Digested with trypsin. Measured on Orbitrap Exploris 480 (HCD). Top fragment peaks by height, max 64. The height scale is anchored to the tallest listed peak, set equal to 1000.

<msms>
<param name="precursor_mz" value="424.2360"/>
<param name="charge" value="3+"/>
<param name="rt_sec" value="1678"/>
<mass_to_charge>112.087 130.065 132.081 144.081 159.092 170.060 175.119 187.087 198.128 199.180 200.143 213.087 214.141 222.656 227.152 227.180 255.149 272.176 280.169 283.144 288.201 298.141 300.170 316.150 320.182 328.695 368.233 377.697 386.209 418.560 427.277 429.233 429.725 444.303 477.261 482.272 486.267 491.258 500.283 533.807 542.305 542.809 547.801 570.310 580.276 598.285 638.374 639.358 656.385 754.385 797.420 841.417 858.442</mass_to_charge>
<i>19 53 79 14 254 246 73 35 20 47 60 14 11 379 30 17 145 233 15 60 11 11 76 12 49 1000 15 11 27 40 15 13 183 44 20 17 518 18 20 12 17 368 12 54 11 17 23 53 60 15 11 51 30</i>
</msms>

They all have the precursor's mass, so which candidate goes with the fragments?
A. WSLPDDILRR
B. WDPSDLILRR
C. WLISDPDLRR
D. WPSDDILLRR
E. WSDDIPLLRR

Candidate C: WLISDPDLRR. The b and y ions that match come to 4 for A, 4 for B, 13 for C, 4 for D and 4 for E.

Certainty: near certain, 99%
Fragment assignments: 328.695 = y5^2 | 486.267 = y8^2 | 222.656 = y3^2 | 542.809 = y9^2 | 159.092 = imm. W | 272.176 = a2 | 429.725 = y7^2 | 300.170 = b2 | 175.119 = y1 | 656.385 = y5 | 639.358 = y5-17 | 841.417 = y7-17 | 320.182 = y5-17^2 | 444.303 = y3 | 418.560 = parent-17^3 | 858.442 = y7 | 386.209 = y6^2 | 638.374 = y5-18 | 500.283 = b4 | 477.261 = y8-18^2 | 112.087 = imm. R-17 | 542.305 = y4-17 | 482.272 = b4-18 | 427.277 = y3-17 | 754.385 = y6-17 | 280.169 = y4^2 | 213.087 = int DP | 429.233 = int LISD | 316.150 = int ISD | 533.807 = y9-18^2 | 377.697 = y6-17^2 | 298.141 = int ISD-18 | 214.141 = y3-17^2